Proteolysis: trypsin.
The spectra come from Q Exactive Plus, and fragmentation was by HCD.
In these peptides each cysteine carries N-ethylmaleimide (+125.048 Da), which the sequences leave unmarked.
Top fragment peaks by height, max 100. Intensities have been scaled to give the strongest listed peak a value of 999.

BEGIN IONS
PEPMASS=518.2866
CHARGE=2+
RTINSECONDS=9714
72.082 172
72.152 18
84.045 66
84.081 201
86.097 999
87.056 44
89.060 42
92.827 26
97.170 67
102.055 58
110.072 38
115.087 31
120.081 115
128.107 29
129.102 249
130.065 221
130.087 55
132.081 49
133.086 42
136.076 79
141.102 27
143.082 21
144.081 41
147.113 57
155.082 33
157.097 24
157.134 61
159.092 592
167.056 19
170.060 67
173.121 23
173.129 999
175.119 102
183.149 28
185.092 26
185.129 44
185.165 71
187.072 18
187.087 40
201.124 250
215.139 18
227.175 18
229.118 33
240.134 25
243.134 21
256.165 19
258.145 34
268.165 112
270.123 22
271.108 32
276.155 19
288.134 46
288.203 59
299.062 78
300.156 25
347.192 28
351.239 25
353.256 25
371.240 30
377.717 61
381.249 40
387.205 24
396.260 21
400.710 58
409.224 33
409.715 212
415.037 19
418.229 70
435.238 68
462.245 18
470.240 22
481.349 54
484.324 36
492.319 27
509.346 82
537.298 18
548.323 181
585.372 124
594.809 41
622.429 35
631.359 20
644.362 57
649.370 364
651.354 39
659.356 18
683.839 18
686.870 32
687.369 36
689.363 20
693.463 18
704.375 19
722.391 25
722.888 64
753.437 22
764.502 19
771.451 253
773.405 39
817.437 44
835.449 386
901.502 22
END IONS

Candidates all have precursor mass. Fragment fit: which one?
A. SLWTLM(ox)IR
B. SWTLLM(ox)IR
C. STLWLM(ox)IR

A, i.e. SLWTLM(ox)IR. Matched b and y ion counts: 9 for A, 4 for B and 4 for C.

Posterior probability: 99%
Annotated peaks:
- y1, 175.119
- y2, 288.203
- y3, 435.238
- y4, 548.323
- y5, 649.370
- y6, 835.449
- y6^2+, 418.229
- b2, 201.124
- b3, 387.205
- y3-CH4SO, 371.240
- y4-CH4SO, 484.324
- y5-CH4SO, 585.372
- y5-H2O, 631.359
- y6-CH4SO, 771.451
- y6-H2O, 817.437
- y6-H2O^2+, 409.224
- y6-NH3^2+, 409.715
- b4-H2O, 470.240
- a2, 173.129
- int. TL, 215.139
- int. WT-H2O, 270.123
- int. WT, 288.134
- imm(L/I), 86.097
- imm(W), 159.092